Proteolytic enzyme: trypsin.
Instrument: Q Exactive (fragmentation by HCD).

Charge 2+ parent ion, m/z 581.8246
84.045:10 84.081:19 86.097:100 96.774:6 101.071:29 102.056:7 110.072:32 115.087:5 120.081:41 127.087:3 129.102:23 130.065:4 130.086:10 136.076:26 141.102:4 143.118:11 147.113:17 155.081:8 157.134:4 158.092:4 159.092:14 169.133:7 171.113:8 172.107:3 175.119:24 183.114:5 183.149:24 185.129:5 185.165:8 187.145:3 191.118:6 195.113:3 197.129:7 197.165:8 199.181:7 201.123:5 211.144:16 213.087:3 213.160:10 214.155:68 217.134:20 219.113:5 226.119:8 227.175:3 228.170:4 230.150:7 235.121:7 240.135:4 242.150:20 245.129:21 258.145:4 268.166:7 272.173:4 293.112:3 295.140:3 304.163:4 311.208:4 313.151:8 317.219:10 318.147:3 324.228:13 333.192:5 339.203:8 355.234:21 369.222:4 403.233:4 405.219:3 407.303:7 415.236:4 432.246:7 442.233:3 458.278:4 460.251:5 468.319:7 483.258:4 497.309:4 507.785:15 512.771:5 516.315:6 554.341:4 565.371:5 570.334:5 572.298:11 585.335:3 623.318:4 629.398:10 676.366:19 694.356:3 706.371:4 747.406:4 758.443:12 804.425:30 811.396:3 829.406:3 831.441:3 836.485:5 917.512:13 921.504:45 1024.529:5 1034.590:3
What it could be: {"[+57.0215]-ALYELLVER": "favoured, 80%"}
Annotated peaks: 84.045: immonium E-H2O, 86.097: immonium L/I, 101.071: a1, 102.056: immonium E, 136.076: immonium Y, 158.092: y1-NH3, 175.119: y1, 214.155: a2, 242.150: b2, 304.163: y2, 403.233: y3, 405.219: b3, 516.315: y4, 629.398: y5, 758.443: y6, 921.504: y7, 1034.590: y8